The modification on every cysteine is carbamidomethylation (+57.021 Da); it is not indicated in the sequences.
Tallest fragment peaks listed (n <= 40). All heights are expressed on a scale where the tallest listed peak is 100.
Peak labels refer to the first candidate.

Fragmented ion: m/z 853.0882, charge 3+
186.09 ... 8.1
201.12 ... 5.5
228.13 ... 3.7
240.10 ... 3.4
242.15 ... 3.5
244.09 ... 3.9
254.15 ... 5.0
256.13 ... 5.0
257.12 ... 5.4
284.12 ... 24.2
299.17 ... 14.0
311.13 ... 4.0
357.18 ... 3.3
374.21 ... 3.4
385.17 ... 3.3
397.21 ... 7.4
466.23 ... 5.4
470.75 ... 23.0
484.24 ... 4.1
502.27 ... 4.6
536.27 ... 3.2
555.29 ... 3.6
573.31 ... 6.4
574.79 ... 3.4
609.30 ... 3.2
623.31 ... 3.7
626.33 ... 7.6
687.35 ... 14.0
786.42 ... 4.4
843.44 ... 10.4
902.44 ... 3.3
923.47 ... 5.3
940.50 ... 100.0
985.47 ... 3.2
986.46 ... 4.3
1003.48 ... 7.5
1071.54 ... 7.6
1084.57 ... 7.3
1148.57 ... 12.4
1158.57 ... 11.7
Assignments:
ion	m/z
y3	374.21
y4	502.27
y5	573.31
y6	687.35
y7	786.42
y8	843.44
y9	940.50
y9^2	470.75
y10	1071.54
y10^2	536.27
y11	1158.57
b2	186.09
b3	299.17
b5	555.29
b6	626.33
b8	902.44
b9	1003.48
y9-17	923.47
b6-17	609.30
b9-18	985.47
b9-17	986.46
int(LS)	201.12
int(IQ)	242.15
int(PGV)	254.15
int(TPG)	256.13
int(QQ)	257.12
int(PGE)	284.12
int(ETPG)	385.17
int(PGEL)	397.21
int(PGELS)	484.24
Best match: NAIQQAFETPGELSMPGVNAQQAR, very high
Modified residues: none
Elemental formula: C108H173N33O37S
Monoisotopic mass: 2556.2391 Da
Precursor mass error: +1.4 ppm
Share of listed intensity explained: 86%
Bond coverage: 15 of 23
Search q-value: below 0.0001
Source protein: DNA topoisomerase 1 (topA, B6EJI6)
Protein's organism: Aliivibrio salmonicida
Observed mass: 2556.243 Da
Residues the ladder does not order: N1-A2, F7-E8, P10-L13, Q22-R24

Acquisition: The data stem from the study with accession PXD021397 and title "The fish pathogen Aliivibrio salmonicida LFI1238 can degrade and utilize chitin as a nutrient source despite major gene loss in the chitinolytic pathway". The biological source of the sample is Aliivibrio salmonicida LFI1238. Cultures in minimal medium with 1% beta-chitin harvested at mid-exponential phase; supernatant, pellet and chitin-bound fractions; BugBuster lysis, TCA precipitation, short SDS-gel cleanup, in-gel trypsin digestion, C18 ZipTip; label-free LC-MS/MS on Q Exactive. The sample: strain: LFI1238; medium: minimal medium with 1% beta-chitin as sole carbon source; time: mid-exponential phase. Proteolysis was carried out with trypsin. For these measurements the instrument was Q Exactive and fragmentation was done by HCD.